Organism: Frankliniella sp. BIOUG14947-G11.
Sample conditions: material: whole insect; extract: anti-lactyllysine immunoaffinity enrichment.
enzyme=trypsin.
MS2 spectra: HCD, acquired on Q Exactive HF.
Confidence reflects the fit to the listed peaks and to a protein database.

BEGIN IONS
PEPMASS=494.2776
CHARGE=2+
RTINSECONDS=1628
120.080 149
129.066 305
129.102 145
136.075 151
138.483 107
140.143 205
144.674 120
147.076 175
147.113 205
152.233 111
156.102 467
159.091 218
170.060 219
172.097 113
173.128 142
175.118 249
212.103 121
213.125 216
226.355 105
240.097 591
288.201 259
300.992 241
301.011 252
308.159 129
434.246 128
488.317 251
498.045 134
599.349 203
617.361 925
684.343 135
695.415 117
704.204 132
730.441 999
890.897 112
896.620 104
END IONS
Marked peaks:
y(1): 175.118
b(2)-H2O: 240.097
y(2): 288.201
y(3): 488.317
y(4)-H2O: 599.349
y(4): 617.361
y(5): 730.441
Proposed peptide: QEIEK(lac)IR
Confidence in the match: 0.20
Other contenders: QEIEK(lac)LR, 0.20; QELEK(lac)IR, 0.20; QELEK(lac)LR, 0.20
Mass alone cannot separate the I and L versions.